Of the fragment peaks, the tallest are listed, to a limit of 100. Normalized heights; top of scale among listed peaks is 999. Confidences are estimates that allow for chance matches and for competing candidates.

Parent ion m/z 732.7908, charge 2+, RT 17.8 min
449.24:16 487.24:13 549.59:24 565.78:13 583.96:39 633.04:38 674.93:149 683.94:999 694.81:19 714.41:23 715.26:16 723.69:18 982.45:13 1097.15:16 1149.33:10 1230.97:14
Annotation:
- y10^2, 549.59
- y11-H3PO4^2, 583.96
- y11^2, 633.04
- parent-H3PO4^2, 683.94
Possible peptides: {"SLS(+79.97)DSESDDSKSK": 0.75, "S(+79.97)LSDSESDDSKSK": 0.10}
Protein: Chromobox protein homolog 3 (Cbx3, P23198)
Organism: Mus musculus

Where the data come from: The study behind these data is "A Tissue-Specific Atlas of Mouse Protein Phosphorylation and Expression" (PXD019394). Sample organism: Mus musculus. Protein digestion was performed with trypsin. Instrument: LTQ Orbitrap, CID. The fragment scans are low resolution (about ±0.5 m/z).